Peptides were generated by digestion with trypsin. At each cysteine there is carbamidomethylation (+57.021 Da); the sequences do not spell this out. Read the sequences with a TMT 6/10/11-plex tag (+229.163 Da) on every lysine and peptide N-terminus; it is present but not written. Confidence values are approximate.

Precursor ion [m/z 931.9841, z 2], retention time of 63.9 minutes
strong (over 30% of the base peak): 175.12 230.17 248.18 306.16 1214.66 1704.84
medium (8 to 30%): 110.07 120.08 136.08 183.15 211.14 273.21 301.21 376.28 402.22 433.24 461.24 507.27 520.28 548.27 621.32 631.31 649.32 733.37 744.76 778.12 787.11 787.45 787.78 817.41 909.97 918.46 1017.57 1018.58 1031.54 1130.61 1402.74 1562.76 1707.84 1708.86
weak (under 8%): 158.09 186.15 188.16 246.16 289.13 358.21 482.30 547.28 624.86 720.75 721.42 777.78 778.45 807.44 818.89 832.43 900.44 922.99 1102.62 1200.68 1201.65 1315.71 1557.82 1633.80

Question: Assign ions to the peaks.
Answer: y1-NH3 (158.09), y1 (175.12), whole tag (230.17), a1 (273.21), y2-NH3 (289.13), b1 (301.21), y2 (306.16), a2 (433.24), b2 (461.24), internal PATLV (482.30), a3 (520.28), b3 (548.27), a4 (621.32), b4-H2O (631.31), b4 (649.32), y6 (733.37), b6 (817.41), y7 (832.43), b7-H2O (900.44), b7 (918.46), precursor-H2O++ (922.99), b8 (1031.54), a9 (1102.62), b9 (1130.61), b10 (1201.65), y11 (1214.66), y12 (1315.71), y13 (1402.74), b13 (1557.82), y14 (1562.76)

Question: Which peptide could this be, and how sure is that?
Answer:
#1 ACSTPATLVALQDMR (99%)

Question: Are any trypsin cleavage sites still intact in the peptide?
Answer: None present.

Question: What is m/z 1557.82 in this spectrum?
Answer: The identity of the m/z 1557.82 peak is b13: the first 13 residues (ACSTPATLVALQD), charge 1+.

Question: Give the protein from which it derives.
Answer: Phycobiliprotein ApcE (apcE, P28035, Synechococcus sp.), residues 195 to 209.